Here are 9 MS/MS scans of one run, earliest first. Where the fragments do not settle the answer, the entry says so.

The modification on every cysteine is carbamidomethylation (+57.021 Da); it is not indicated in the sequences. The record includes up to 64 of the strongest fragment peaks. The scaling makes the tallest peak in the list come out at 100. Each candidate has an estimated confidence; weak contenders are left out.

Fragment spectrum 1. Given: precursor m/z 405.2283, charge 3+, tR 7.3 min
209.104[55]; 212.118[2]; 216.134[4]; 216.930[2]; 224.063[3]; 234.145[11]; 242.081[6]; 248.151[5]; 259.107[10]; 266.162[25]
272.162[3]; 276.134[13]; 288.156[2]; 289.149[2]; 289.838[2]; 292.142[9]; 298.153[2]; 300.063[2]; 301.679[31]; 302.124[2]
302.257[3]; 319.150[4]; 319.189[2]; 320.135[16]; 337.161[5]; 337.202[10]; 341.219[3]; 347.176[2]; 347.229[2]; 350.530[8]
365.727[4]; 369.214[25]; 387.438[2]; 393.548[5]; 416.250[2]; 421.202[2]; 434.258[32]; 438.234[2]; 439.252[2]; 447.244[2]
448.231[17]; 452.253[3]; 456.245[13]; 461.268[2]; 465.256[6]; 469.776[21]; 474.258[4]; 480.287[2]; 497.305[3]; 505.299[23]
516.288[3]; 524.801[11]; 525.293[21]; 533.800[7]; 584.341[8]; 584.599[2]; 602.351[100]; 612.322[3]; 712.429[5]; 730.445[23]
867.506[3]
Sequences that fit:
1. FQAHKPAK(lac)SK - 0.75
Neutral mass: 1212.663 Da
What each peak is: 234.145 -> y2 +SK; 434.258 -> y3 +K(lac); 505.299 -> y4 +A; 602.351 -> y5 +P; 301.679 -> y5²⁺; 730.445 -> y6 +K; 365.727 -> y6²⁺; 867.506 -> y7 +H; 289.838 -> y7³⁺; 469.776 -> y8²⁺ +A; 533.800 -> y9²⁺ +Q; 276.134 -> b2 +FQ; 612.322 -> b5 +AHK; 216.134 -> y2-H2O; 416.250 -> y3-H2O; 584.341 -> y5-H2O; 712.429 -> y6-H2O; 524.801 -> y9-H2O²⁺; 525.293 -> y9-NH3²⁺; 259.107 -> b2-NH3; 298.153 -> b5-NH3²⁺; 209.104 -> internal-AH; 266.162 -> internal-HK; 272.162 -> internal-AK(lac); 288.156 -> internal-K(lac)S; 337.161 -> internal-QAH; 369.214 -> internal-PAK(lac); 456.245 -> internal-PAK(lac)S; 465.256 -> internal-QAHK; 497.305 -> internal-KPAK(lac)

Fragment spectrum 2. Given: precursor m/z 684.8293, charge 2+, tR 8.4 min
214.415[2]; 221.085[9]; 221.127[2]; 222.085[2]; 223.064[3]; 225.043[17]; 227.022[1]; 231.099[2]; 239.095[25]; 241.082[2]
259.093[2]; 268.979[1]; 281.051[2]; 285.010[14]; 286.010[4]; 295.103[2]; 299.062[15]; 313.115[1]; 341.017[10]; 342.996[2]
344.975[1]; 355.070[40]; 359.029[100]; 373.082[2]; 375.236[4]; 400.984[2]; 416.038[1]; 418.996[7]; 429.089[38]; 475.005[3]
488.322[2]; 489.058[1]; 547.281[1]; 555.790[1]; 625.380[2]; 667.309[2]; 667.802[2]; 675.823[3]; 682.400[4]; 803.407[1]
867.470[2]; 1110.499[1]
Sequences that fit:
1. EEENGQGHLK(lac)R - 0.35
Neutral mass: 1367.644 Da
What each peak is: 375.236 -> y2 +K(lac)R; 488.322 -> y3 +L; 625.380 -> y4 +H; 682.400 -> y5 +G; 555.790 -> y9²⁺; 259.093 -> b2 +EE; 241.082 -> b2-H2O; 231.099 -> a2; 675.823 -> precursor-H2O²⁺

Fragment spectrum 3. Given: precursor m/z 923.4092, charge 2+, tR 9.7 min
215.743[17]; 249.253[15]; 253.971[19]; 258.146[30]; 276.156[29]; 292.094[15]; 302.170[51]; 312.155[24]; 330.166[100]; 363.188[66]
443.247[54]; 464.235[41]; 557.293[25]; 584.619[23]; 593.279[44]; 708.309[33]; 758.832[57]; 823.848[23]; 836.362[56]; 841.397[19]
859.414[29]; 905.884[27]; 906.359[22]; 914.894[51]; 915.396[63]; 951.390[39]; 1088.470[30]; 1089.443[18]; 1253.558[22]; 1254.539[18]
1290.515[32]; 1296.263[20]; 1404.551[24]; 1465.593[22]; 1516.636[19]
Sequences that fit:
1. K(lac)ELNSNHDGADETSEK - 0.75
Neutral mass: 1844.804 Da
What each peak is: 276.156 -> y2 +EK; 363.188 -> y3 +S; 464.235 -> y4 +T; 593.279 -> y5 +E; 708.309 -> y6 +D; 836.362 -> y8 +GA; 951.390 -> y9 +D; 1516.636 -> y14; 758.832 -> y14²⁺; 330.166 -> b2 +K(lac)E; 443.247 -> b3 +L; 557.293 -> b4 +N; 258.146 -> y2-H2O; 312.155 -> b2-H2O; 302.170 -> a2; 914.894 -> precursor-NH3²⁺; 915.396 -> precursor-NH3²⁺ isotope

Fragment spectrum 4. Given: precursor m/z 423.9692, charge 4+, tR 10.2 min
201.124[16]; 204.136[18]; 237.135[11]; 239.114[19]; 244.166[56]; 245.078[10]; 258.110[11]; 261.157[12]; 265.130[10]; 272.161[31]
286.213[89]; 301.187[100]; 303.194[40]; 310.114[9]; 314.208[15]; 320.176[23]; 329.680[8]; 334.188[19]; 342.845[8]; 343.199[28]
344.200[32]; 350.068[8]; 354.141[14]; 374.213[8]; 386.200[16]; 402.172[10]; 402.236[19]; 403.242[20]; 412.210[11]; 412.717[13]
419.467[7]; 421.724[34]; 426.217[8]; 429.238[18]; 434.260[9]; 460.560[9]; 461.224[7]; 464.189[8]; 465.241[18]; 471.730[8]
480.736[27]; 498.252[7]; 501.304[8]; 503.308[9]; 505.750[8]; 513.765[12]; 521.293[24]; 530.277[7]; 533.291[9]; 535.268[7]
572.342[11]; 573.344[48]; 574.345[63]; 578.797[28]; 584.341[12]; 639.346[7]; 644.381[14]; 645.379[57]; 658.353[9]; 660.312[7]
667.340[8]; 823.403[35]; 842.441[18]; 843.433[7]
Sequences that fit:
1. K(lac)IDTHPSPSHSSTVK - 0.70
Neutral mass: 1691.848 Da
What each peak is: 434.260 -> y4; 521.293 -> y5 +S; 658.353 -> y6 +H; 329.680 -> y6²⁺; 842.441 -> y8 +PS; 421.724 -> y8²⁺; 465.241 -> y9²⁺ +S; 513.765 -> y10²⁺ +P; 342.845 -> y10³⁺; 460.560 -> y13³⁺ +DTH; 498.252 -> y14³⁺ +I; 314.208 -> b2 +K(lac)I; 429.238 -> b3 +D; 530.277 -> b4 +T; 667.340 -> b5 +H; 426.217 -> b7²⁺ +PS; 412.717 -> y8-H2O²⁺; 412.210 -> b3-NH3; 286.213 -> a2; 639.346 -> a5; 419.467 -> precursor-H2O⁴⁺; 354.141 -> internal-DTH

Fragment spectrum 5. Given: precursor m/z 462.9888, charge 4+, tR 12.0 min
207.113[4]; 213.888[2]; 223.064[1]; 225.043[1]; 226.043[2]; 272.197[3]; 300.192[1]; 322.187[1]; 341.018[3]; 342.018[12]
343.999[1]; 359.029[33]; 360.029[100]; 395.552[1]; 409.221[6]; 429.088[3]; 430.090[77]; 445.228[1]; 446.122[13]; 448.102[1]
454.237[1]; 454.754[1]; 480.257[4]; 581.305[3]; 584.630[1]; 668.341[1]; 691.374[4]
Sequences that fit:
1. K(lac)VAHSDKPGSTSTASFR as its M+1 isotope - 0.35
Neutral mass: 1847.926 Da (M+1 peak)
What each peak is: 322.187 -> y2 +FR; 409.221 -> y3 +S; 480.257 -> y4 +A; 581.305 -> y5 +T; 668.341 -> y6 +S; 300.192 -> b2 +K(lac)V; 272.197 -> a2

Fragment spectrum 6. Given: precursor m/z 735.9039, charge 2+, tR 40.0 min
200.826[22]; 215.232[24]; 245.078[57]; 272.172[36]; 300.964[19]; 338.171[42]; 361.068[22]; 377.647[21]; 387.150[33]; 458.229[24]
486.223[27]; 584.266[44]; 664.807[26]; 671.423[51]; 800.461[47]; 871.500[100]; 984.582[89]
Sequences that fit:
1. AADEVLAEAKK(lac)PR as its M+1 isotope - 0.35
2. AADEVLAEAK(lac)KPR as its M+1 isotope - 0.35
These differ only in where the modification sits.
Neutral mass: 1469.793 Da (M+1 peak)
What each peak is for the first candidate: 272.172 -> y2 +PR; 671.423 -> y5 +AKK(lac); 800.461 -> y6 +E; 871.500 -> y7 +A; 984.582 -> y8 +L; 387.150 -> b4; 486.223 -> b5 +V; 245.078 -> internal-DE

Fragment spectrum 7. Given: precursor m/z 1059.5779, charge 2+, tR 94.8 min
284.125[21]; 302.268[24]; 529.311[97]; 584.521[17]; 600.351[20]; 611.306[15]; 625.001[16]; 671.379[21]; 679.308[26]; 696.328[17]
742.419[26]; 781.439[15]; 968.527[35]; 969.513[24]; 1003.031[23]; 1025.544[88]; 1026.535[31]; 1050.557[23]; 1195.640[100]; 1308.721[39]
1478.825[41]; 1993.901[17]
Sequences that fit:
1. LPGEGNAGLLGLGPEAAAPGK(lac)R as its M+1 isotope - 0.40
Neutral mass: 2117.141 Da (M+1 peak)
What each peak is: 529.311 -> y4; 600.351 -> y5 +A; 671.379 -> y6 +A; 742.419 -> y7 +A; 968.527 -> y9 +PE; 1025.544 -> y10 +G; 1195.640 -> y12 +GL; 1308.721 -> y13 +L; 1478.825 -> y15 +GL; 696.328 -> b8; 679.308 -> b8-NH3; 1050.557 -> precursor-NH3²⁺; 284.125 -> internal-PGE

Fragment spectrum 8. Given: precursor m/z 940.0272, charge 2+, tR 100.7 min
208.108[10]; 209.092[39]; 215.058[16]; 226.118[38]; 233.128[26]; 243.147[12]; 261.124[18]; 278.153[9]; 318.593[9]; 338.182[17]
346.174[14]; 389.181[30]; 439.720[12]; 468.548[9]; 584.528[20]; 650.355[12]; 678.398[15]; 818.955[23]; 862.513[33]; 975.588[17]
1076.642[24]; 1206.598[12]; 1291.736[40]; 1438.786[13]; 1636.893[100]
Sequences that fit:
1. NKPTFSQTIALLNIYR - 0.99
Neutral mass: 1878.040 Da
What each peak is: 338.182 -> y2 +YR; 678.398 -> y5 +LNI; 862.513 -> y7 +AL; 975.588 -> y8 +I; 1076.642 -> y9 +T; 1291.736 -> y11 +SQ; 1438.786 -> y12 +F; 1636.893 -> y14 +PT; 818.955 -> y14²⁺; 243.147 -> b2 +NK; 226.118 -> b2-NH3; 346.174 -> internal-PTF

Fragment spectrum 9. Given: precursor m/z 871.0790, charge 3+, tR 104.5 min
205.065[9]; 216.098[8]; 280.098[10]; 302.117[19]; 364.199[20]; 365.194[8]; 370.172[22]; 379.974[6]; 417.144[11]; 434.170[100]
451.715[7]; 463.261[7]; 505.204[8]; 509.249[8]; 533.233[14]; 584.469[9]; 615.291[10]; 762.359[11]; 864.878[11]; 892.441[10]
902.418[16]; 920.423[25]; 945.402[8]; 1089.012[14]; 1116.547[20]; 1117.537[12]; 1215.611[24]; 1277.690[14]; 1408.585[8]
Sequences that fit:
1. HGGYK(lac)FSAPVVPSSFNFGGPAPGM(ox)N as its M+1 isotope - 0.40
Neutral mass: 2610.215 Da (M+1 peak)
What each peak is: 280.098 -> y2 +M(ox)N; 434.170 -> y4 +PG; 505.204 -> y5 +A; 615.291 -> b5; 762.359 -> b6 +F; 920.423 -> b8 +SA; 509.249 -> b9²⁺ +P; 1116.547 -> b10 +V; 1215.611 -> b11 +V; 1089.012 -> b21²⁺; 216.098 -> y2-CH4SO; 370.172 -> y4-CH4SO; 417.144 -> y4-NH3; 902.418 -> b8-H2O; 451.715 -> b8-H2O²⁺; 205.065 -> internal-GM(ox); 302.117 -> internal-PGM(ox); 533.233 -> internal-PSSFN

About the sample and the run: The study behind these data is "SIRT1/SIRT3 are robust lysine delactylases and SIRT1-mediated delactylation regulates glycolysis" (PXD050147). Taxonomy: Homo sapiens. HepG2 cell lysates were digested in solution with trypsin. Peptides were enriched with pan anti-Kla or pan anti-Kac antibody beads in NETN buffer, eluted with 0.1% TFA, and analysed label-free on a Q Exactive HF. The enzyme used for digestion was trypsin. Instrument: Q Exactive HF (fragmentation by HCD).